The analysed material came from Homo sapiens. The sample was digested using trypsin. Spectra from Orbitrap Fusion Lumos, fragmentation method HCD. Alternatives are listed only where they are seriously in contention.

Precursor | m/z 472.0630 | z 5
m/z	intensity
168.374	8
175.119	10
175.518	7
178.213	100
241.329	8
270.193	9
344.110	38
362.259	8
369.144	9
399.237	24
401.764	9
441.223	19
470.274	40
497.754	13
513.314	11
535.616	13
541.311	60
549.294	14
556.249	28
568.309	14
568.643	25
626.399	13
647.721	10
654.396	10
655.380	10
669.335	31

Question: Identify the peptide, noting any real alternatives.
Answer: RLEAALVK[GG]RPNPDILDHER [near certain]

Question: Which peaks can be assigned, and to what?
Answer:
175.119,y1+
270.193,b2+
399.237,b3+
441.223,y3+
470.274,b4+
497.754,y8++
513.314,a5+
541.311,b5+
556.249,y4+
568.309,y13+++
568.643,y13+++ M+1
626.399,a6+
654.396,b6+
669.335,y5+

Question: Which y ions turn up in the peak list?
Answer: y1, y3, y4, y5, y8 and y13.